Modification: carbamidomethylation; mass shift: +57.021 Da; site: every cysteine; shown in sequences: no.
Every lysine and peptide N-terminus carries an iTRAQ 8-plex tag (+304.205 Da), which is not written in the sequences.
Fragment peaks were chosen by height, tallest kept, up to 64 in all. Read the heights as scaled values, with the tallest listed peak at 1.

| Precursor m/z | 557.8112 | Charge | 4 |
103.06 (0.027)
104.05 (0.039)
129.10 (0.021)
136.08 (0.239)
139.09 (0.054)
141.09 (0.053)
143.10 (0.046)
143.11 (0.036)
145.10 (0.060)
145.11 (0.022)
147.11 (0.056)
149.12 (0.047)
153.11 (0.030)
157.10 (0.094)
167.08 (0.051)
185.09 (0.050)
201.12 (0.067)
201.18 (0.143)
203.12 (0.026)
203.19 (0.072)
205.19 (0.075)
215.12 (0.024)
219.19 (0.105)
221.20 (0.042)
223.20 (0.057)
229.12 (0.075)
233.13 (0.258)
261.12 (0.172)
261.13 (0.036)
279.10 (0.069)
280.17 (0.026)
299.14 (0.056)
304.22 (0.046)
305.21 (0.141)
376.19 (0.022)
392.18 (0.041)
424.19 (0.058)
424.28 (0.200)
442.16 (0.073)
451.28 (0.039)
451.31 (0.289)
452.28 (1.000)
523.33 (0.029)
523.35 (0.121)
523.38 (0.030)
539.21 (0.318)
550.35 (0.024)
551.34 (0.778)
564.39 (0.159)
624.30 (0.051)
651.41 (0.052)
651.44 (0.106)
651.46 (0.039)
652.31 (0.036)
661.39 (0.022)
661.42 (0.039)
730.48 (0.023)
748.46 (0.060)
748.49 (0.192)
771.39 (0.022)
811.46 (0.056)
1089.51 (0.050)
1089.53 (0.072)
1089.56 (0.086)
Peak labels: 452.28 (b1), 551.34 (b2), 539.21 (internal-PYYD), 451.31 (y1), 233.13 (internal-PY-28), 136.08 (immonium Y), 424.28 (a1), 748.49 (y4), 261.12 (internal-PY), 564.39 (y2), 305.21 (intact tag), 523.35 (a2), 651.44 (y3), 157.10 (internal-PS-28), 1089.56 (b6), 229.12 (internal-DL), 201.12 (internal-SL), 811.46 (b4), 167.08 (internal-PS-18), 185.09 (internal-PS), 392.18 (internal-YDL), 104.05 (immonium M), 730.48 (y4-18), 376.19 (internal-DLF)
Rank 1: FVPYYDLFMPSLK [99%]
PTMs: only the fixed ones | Formula: C95[13C]14H162N20[15N]2O25S | Mass error: -2.5 ppm | Intensity explained: 70% | Backbone bonds with an ion: 8 of 12 | Source protein: Importin N-terminal domain-containing protein (IPO5, A0ABI7YHW3) | Protein positions: 545-557 | Neutral mass: 2227.216 Da | Order not shown by the fragments: P3-Y4, Y5-D6, L7-M9

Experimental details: The sample derives from Felis catus. Sample conditions: time: 7 days post-infection. Protein digestion was performed with trypsin. Instrument for these spectra: TripleTOF 5600.